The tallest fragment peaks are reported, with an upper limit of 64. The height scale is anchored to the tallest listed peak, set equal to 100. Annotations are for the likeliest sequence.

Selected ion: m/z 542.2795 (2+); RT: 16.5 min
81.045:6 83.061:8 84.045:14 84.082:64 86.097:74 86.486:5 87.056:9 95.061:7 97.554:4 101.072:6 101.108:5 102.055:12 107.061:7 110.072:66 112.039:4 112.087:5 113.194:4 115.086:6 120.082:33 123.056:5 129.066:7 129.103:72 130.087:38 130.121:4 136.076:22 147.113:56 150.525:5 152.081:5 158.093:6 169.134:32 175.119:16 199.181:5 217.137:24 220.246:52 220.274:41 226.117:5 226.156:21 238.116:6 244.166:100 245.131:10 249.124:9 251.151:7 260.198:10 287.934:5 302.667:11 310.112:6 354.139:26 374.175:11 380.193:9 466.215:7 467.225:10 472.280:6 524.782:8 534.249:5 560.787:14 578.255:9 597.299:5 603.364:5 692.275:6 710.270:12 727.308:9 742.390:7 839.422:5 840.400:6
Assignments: immonium E-H2O 84.045 | immonium K-NH3 84.082 | immonium L/I 86.097 | immonium K 101.108 | immonium E 102.055 | immonium H 110.072 | y1-H2O 129.103 | y1-NH3 130.087 | y1 147.113 | a2 217.137 | y2-H2O 226.156 | y2 244.166 | b2 245.131 | internal HTD 354.139 | b3 374.175 | internal ELH 380.193 | internal LHTD 467.225 | y5 597.299 | y7 839.422 | b7 840.400
Rank 1: LMELHTDPK (highly likely)
Chemical formula: C47H78N12O15S | Theoretical neutral mass: 1082.5430 Da | Mass error: +1.3 ppm | Cleavages seen: 5 of 8 | Protein match: Small ribosomal subunit protein eS1 (RPS3A, O97313) | Position in protein: 228-236 | Protein's organism: Plasmodium falciparum | Order taken from the database: L1-M2, H5-D7

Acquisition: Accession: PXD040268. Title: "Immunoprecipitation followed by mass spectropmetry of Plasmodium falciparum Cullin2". The sample under study is from Plasmodium falciparum 3D7. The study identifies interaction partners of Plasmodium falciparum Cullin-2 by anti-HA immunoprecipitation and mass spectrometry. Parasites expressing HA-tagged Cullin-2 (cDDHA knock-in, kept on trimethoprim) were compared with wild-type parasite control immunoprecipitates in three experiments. Saponin-isolated parasites lysed in NP-40 buffer, anti-HA immunoprecipitation with protein A/G beads, SDS elution, in-gel stacking, trypsin digestion; LC-MS/MS on Q Exactive HF with HCD fragmentation. Sample details: material: asexual blood-stage parasites (saponin-isolated); genotype: PfCullin-2-cDDHA knock-in (HA-tagged); treatment: bait PfCullin-2-HA; extract: anti-HA immunoprecipitate. Proteins were subjected to digestion with trypsin. Spectra from Q Exactive HF, fragmentation method HCD.